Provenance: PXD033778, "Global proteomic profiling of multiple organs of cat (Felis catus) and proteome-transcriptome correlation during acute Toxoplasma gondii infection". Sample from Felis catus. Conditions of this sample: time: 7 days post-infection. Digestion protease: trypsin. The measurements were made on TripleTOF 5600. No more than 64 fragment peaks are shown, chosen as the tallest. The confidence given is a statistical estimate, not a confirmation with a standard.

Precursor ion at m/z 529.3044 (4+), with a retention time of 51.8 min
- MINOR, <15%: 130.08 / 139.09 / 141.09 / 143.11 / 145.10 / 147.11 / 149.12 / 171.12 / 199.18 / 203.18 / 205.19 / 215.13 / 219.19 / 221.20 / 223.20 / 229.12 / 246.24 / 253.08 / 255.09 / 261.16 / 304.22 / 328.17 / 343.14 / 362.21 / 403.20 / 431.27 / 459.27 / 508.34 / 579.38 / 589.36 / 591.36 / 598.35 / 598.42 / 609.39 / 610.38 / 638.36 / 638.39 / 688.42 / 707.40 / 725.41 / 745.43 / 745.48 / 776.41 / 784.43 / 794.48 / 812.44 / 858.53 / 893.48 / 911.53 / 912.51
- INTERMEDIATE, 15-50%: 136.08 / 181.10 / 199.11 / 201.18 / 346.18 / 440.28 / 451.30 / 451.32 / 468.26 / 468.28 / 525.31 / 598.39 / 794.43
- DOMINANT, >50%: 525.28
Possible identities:
1. [+304.2054]-YGISSVPTFLFFK[+304.2054]: 0.99
Matched intensity: 27%
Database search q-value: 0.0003
Protein: Thioredoxin domain-containing protein (GLRX3, A0ABI7X5S0)
Organism: Felis catus
Explained peaks: 136.08: imm Y, 346.18: int PTF, 440.28: a1, 451.32: y1, 468.28: b1, 598.39: y2, 610.38: a3, 638.39: b3, 707.40: b4-18, 725.41: b4, 794.43: b5-18, 812.44: b5, 858.53: y4, 911.53: b6